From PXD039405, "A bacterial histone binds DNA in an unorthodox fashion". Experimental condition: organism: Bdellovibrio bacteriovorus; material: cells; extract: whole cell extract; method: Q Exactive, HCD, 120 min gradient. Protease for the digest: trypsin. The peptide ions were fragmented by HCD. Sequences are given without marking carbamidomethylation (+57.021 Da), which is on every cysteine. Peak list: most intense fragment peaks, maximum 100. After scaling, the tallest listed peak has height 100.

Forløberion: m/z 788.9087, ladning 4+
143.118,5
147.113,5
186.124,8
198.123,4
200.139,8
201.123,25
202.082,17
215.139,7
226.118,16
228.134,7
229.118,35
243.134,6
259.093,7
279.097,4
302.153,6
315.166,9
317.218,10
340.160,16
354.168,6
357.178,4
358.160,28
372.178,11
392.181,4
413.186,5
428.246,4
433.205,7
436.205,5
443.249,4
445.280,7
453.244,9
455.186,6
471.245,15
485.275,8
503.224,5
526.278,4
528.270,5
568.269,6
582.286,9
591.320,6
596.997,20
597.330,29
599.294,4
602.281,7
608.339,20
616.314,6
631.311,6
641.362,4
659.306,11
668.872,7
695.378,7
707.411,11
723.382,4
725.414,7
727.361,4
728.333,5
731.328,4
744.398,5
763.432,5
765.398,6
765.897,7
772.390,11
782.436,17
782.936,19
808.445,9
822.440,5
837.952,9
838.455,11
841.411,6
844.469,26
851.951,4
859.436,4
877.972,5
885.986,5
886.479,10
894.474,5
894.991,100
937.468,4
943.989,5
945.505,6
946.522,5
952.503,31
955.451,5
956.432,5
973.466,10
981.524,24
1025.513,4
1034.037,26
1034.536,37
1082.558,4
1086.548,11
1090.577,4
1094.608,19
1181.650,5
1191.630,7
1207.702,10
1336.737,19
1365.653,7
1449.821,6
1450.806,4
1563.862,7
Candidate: VEELMGLSNLYDPQNIEILHHVYQGLK [almost certain]
Theoretical neutral mass: 3151.6012 Da
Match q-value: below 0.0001
Taxon: Bdellovibrio bacteriovorus
Residues the ladder does not order: V1-E2, P13-Q14, G25-L26
Assignments:
| m/z | ion |
|---|---|
| 147.113 | y1 |
| 198.123 | PQ-CO internal |
| 200.139 | NL-CO internal |
| 201.123 | a2 |
| 202.082 | SN internal |
| 215.139 | EL-CO internal |
| 226.118 | PQ internal |
| 228.134 | NL internal |
| 229.118 | b2 |
| 243.134 | EL internal |
| 259.093 | EE internal |
| 279.097 | YD internal |
| 302.153 | LMG internal |
| 315.166 | LSN internal |
| 317.218 | y3 |
| 340.160 | PQN internal |
| 354.168 | EEL-H2O internal |
| 357.178 | NIE internal |
| 358.160 | b3 |
| 372.178 | EEL internal |
| 392.181 | LYD internal |
| 428.246 | y4-NH3 |
| 443.249 | a4 |
| 445.280 | y4 |
| 453.244 | PQNI internal |
| 455.186 | DPQN internal |
| 471.245 | b4 |
| 582.286 | PQNIE internal |
| 596.997 | y15^3 |
| 597.330 | y15^3 isotope |
| 602.281 | b5 |
| 608.339 | y5 |
| 631.311 | a6 |
| 659.306 | b6 |
| 668.872 | y11^2 |
| 707.411 | y6 |
| 725.414 | y12^2 |
| 744.398 | a7 |
| 765.398 | y19^3 |
| 772.390 | b7 |
| 782.436 | y13^2 |
| 782.936 | y13^2 isotope |
| 837.952 | y14-NH3^2 |
| 838.455 | y14-NH3^2 isotope |
| 841.411 | b8-H2O |
| 844.469 | y7 |
| 885.986 | y15-H2O^2 |
| 886.479 | y15-NH3^2 |
| 894.991 | y15^2 |
| 943.989 | y16-NH3^2 |
| 952.503 | y16^2 |
| 955.451 | b9-H2O |
| 956.432 | b9-NH3 |
| 973.466 | b9 |
| 981.524 | y8 |
| 1025.513 | y17-NH3^2 |
| 1034.037 | y17^2 |
| 1034.536 | y17^2 isotope |
| 1086.548 | b10 |
| 1090.577 | y18^2 |
| 1094.608 | y9 |
| 1207.702 | y10 |
| 1336.737 | y11 |
| 1449.821 | y12 |
| 1563.862 | y13 |